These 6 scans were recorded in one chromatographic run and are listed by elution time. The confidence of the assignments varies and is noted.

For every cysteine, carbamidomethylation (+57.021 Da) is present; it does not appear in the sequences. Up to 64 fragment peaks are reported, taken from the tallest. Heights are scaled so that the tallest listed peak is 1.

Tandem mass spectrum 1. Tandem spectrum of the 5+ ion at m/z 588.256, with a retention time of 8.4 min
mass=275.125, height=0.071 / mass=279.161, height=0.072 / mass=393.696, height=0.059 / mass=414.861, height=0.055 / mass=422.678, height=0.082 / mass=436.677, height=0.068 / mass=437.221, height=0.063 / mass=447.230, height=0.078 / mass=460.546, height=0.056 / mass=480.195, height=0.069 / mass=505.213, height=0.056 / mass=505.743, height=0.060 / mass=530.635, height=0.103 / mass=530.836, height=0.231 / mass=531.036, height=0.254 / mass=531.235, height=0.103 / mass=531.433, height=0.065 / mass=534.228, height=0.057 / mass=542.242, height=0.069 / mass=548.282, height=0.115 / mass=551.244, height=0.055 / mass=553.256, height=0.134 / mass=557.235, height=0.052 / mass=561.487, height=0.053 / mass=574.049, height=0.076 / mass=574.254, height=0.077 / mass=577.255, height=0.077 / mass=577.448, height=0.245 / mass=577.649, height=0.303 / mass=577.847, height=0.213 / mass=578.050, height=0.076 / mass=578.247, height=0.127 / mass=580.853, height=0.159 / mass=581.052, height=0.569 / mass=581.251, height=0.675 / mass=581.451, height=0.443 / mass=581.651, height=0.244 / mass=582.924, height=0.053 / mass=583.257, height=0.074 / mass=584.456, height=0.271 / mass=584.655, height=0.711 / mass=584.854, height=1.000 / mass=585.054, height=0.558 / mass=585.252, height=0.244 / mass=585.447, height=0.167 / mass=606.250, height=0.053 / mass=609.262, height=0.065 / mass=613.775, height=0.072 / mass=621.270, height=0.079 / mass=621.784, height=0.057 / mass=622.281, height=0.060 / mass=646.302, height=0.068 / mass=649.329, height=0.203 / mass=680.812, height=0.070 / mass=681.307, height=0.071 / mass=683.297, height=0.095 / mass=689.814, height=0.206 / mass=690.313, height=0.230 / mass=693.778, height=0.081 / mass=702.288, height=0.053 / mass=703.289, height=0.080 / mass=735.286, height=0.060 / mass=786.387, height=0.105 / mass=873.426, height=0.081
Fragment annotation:
y7^2 393.696
b7-18^2 436.677
y8^2 437.221
y4 447.230
b8-18^2 480.195
y9^2 505.743
y5 548.282
y17^3 582.924
y17^3 iso1 583.257
p-18^5 584.655
p-17^5 584.854
p-17^5 iso1 585.054
p-17^5 iso2 585.252
p-17^5 iso3 585.447
b5-18 606.250
y11-17^2 609.262
y18^3 621.270
y12^2 646.302
y6 649.329
y13-18^2 680.812
y13-17^2 681.307
y20^3 683.297
y13^2 689.814
y13^2 iso1 690.313
b6-18 735.286
y7 786.387
y8 873.426
Putative IDs:
1. Q(+0.98)GYHHEHSVDSSGHSGSHHSHTTSQGR [0.50]
2. QGYHHEHSVDSSGHSGSHHSHTTSQGR at M+1 [0.40]
Organism: Homo sapiens

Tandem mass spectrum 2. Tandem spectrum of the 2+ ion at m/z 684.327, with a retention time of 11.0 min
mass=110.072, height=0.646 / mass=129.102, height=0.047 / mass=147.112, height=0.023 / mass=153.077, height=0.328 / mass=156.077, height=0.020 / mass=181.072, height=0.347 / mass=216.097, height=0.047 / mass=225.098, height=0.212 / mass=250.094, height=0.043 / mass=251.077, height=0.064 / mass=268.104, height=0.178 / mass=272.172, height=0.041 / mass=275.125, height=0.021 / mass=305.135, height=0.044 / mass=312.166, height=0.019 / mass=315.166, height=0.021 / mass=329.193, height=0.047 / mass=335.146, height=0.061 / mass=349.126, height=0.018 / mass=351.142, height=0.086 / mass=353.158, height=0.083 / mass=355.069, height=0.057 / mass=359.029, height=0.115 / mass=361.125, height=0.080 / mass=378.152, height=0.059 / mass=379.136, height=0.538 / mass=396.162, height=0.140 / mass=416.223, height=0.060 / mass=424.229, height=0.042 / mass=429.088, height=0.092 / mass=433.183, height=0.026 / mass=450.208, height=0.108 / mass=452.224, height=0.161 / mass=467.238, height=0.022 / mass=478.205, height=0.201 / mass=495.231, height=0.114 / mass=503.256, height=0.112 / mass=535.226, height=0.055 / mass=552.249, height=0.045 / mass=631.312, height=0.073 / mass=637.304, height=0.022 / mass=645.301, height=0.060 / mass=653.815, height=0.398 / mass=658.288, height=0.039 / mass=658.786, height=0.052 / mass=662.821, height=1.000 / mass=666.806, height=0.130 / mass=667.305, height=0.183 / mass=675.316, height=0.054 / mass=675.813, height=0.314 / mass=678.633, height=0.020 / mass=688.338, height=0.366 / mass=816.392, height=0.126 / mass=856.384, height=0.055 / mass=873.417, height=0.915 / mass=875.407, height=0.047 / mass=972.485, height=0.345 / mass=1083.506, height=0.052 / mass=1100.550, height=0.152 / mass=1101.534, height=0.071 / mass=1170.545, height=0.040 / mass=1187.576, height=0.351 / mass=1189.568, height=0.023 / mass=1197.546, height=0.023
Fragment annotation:
immonium H 110.072
a1 153.077
b1 181.072
SQ internal 216.097
b2-18 250.094
b2 268.104
y2 272.172
y3-17 312.166
SQV internal 315.166
y3 329.193
b3-18 378.152
b3-17 379.136
b3 396.162
y4 416.223
a4 467.238
b4-17 478.205
b4 495.231
y5 503.256
b5-17 535.226
b5 552.249
y6 631.312
p-18^2 675.316
p-17^2 675.813
y7 688.338
y8 816.392
y9-17 856.384
y9 873.417
y10 972.485
y11 1100.550
y12-17 1170.545
y12 1187.576
Putative IDs:
1. (+43.01)-HSQVGQGQSSGPR [0.99]
Intensity explained: 63% | Organism: Homo sapiens

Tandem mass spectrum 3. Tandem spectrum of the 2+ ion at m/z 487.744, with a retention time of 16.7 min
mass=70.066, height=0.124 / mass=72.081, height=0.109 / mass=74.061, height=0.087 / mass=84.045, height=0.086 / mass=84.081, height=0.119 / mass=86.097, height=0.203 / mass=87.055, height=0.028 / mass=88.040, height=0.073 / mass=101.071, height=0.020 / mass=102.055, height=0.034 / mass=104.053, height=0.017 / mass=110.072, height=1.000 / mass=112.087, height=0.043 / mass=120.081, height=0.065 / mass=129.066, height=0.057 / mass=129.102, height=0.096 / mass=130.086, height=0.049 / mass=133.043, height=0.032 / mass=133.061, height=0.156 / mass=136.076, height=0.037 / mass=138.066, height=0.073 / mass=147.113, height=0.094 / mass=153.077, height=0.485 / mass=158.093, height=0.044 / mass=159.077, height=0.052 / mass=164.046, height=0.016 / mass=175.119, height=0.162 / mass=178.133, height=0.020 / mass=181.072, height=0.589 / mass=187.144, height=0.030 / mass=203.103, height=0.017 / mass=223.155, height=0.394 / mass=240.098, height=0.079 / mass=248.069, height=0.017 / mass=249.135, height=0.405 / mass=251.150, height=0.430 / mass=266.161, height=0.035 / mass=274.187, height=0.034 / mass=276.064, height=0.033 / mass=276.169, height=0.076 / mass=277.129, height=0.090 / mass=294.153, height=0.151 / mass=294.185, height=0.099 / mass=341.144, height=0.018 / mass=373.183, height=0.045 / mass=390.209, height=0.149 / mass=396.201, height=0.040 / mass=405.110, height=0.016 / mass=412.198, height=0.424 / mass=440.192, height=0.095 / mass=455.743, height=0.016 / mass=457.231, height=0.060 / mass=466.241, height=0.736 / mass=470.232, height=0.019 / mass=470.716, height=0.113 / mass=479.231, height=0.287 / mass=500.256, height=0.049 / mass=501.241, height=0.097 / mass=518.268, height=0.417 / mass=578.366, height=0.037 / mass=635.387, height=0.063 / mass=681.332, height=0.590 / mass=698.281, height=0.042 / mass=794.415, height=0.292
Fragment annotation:
immonium T 74.061
immonium Q-17 84.045
immonium L/I 86.097
immonium N 87.055
immonium Q 101.071
immonium H 110.072
immonium R-17 112.087
immonium Y 136.076
a1 153.077
y1-17 158.093
y1 175.119
b1 181.072
a2 266.161
y2 276.169
b2 294.153
y3-17 373.183
y3 390.209
p-17^2 479.231
y4-18 500.256
y4-17 501.241
y4 518.268
y5 681.332
y6 794.415
Putative IDs:
1. (+43.01)-HLYQNTR [0.99]
Intensity explained: 53% | Organism: Homo sapiens

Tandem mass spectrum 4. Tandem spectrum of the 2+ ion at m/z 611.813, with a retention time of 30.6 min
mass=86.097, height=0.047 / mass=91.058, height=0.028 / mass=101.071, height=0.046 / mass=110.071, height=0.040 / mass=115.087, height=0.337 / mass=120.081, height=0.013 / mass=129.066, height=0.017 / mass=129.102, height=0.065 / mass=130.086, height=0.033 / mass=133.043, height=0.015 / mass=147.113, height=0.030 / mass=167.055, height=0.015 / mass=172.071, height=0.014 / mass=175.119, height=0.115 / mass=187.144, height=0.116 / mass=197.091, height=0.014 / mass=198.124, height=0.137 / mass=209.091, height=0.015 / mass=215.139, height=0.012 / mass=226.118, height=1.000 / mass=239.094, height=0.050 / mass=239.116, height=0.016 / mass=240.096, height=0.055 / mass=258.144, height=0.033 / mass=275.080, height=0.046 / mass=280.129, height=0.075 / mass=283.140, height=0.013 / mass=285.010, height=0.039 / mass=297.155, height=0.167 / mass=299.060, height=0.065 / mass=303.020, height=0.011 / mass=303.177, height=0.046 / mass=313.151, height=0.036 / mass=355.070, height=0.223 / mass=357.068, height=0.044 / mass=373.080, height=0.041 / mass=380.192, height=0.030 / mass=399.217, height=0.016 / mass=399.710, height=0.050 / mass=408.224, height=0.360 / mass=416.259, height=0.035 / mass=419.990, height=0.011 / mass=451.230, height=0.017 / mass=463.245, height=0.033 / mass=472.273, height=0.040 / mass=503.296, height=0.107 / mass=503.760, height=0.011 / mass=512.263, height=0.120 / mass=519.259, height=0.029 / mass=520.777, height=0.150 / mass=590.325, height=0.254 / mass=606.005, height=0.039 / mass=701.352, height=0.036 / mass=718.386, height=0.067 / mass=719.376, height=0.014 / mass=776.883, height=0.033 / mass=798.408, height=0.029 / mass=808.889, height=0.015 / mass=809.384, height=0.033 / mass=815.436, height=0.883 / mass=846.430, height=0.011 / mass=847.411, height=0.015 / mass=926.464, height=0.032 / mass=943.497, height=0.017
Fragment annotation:
immonium L/I 86.097
immonium Q 101.071
y1 175.119
PQ-28 internal 198.124
PQ internal 226.118
b3 280.129
APQ internal 297.155
y2 303.177
PQS internal 313.151
y7-18^2 399.217
y7-17^2 399.710
y7^2 408.224
y3 416.259
PQPQ internal 451.230
y8-18^2 463.245
y4 503.296
y9-17^2 512.263
y9^2 520.777
y5 590.325
y6-17 701.352
y6 718.386
y7-17 798.408
y7 815.436
y8-17 926.464
y8 943.497
Putative IDs:
1. (-17.03)-QAPQPQSSLQR [0.99]
Intensity explained: 70% | Organism: Homo sapiens

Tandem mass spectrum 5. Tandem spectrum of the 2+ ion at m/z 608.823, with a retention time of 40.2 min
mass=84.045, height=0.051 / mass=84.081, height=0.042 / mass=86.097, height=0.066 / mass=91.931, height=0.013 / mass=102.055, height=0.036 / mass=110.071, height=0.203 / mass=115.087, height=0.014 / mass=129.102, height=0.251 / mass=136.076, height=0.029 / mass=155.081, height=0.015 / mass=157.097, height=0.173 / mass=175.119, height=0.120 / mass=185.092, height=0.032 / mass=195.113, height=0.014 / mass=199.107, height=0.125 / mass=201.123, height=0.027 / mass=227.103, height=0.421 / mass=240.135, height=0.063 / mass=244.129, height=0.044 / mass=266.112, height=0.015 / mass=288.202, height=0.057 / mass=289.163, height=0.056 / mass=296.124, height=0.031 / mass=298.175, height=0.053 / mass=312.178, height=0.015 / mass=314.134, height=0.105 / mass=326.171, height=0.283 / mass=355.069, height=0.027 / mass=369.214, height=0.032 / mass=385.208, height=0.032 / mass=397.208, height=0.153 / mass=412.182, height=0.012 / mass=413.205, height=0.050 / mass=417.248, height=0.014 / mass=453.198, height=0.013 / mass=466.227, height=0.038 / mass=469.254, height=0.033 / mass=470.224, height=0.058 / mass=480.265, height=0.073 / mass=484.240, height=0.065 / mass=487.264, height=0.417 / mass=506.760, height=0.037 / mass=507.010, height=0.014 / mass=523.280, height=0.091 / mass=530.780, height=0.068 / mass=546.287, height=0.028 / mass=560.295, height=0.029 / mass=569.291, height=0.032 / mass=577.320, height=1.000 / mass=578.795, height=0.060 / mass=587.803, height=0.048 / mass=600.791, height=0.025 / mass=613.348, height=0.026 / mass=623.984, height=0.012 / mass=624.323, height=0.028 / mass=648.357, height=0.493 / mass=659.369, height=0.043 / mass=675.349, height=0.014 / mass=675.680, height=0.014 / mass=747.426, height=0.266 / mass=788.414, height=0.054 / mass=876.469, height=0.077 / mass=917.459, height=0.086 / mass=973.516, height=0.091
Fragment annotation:
immonium E-18 84.045
immonium L/I 86.097
immonium E 102.055
immonium H 110.071
a1 129.102
b1 157.097
y1 175.119
SP internal 185.092
PP internal 195.113
PE-28 internal 199.107
PE internal 227.103
b2 244.129
y5^2 289.163
SPE-18 internal 296.124
y2 312.178
SPE internal 314.134
PEV internal 326.171
PEVA internal 397.208
SPEV internal 413.205
b4 470.224
y4 480.265
y9^2 487.264
y10^2 530.780
y5-17 560.295
b5 569.291
y5 577.320
y6 648.357
y7 747.426
y8 876.469
y9 973.516
Putative IDs:
1. (+43.01)-LSPEVAPPAHR [0.90]
Intensity explained: 80% | Organism: Homo sapiens

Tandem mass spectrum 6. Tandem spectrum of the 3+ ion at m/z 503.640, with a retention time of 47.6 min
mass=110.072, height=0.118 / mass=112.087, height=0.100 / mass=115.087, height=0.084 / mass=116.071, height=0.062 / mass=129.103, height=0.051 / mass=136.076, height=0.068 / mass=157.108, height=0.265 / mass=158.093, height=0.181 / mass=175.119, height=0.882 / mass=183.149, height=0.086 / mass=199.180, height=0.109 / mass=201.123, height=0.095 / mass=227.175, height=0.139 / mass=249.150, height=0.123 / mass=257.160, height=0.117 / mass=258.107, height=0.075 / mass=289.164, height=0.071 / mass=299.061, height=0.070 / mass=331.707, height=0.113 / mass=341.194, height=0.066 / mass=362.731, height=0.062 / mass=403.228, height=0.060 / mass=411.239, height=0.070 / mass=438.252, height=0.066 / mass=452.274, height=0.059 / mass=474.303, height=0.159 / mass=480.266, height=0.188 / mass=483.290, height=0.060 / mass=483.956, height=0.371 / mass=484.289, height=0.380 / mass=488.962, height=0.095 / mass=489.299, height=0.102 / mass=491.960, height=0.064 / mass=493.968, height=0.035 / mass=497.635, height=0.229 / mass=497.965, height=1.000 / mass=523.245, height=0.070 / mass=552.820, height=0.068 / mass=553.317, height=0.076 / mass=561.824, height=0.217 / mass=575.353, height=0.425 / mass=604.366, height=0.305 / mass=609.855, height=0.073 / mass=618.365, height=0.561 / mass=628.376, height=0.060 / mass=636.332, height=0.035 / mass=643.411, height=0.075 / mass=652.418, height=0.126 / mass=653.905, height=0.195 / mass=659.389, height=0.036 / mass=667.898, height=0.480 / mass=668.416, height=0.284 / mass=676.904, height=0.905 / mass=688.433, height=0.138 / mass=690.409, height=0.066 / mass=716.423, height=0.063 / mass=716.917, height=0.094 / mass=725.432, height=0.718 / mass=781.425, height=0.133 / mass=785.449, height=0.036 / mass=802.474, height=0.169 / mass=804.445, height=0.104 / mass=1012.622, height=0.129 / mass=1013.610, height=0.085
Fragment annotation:
immonium R-17 112.087
y1-18 157.108
y1-17 158.093
y1 175.119
SL internal 201.123
b4^2 249.150
y2-17 257.160
b5-17^2 289.164
b3 341.194
b7^2 411.239
y4 474.303
b4-17 480.266
p-18^3 497.635
p-17^3 497.965
b10-18^2 552.820
b10-18^2 iso1 553.317
b10^2 561.824
y5 575.353
b11-17^2 609.855
b11^2 618.365
y11^2 628.376
b12-17^2 659.389
b12^2 667.898
y12^2 676.904
y6 688.433
b6-17 690.409
y7-17 785.449
y7 802.474
b7-17 804.445
y9 1012.622
Putative IDs:
1. RPSRPINITSLVR [0.99]
Intensity explained: 61% | Organism: Homo sapiens

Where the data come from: The sample under study is from Homo sapiens. Digestion was done with trypsin. Fragmentation: HCD.